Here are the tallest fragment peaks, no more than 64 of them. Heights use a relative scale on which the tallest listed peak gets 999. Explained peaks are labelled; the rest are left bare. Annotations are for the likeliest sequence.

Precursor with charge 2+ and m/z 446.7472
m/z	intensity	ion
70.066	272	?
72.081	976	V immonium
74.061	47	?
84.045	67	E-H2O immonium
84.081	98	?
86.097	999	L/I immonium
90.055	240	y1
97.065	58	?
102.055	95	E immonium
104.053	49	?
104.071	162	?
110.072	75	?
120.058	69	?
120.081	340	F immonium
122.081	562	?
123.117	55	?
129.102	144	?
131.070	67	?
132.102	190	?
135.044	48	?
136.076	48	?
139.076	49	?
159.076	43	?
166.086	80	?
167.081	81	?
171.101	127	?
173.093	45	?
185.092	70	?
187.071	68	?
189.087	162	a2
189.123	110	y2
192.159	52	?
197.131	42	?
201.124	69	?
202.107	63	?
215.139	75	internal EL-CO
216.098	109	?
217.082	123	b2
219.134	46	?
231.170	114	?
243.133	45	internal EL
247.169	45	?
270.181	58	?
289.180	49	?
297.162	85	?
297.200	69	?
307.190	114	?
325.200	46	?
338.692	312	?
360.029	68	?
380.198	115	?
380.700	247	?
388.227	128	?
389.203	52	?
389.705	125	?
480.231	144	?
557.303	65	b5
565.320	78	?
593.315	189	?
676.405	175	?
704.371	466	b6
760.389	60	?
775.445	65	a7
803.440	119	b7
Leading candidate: SELRAFVA
Estimated confidence: good, 95%
Molecular formula: C40H65N11O12
Monoisotopic mass: 891.4814 Da
Bond coverage: 4 of 7
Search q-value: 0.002
Protein match: 5' exonuclease Apollo (DCLRE1B, Q9H816)
Neutral mass: 891.480 Da

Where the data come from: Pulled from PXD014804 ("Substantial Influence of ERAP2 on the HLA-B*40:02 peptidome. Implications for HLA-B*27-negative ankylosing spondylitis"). Species of origin: Homo sapiens. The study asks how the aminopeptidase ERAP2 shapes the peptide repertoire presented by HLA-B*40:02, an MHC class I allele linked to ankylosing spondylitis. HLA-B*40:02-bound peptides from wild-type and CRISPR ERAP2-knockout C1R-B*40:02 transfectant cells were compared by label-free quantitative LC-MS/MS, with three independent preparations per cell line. Sample conditions: strain: HMy2.C1R transfected with HLA-B*40:02; material: B lymphoblastoid cells; extract: HLA class I-bound peptides (W6/32 immunoaffinity, acid elution). The experiment did not involve protease digestion of the sample. The mass spectrometer used was Q Exactive, with HCD as the fragmentation method.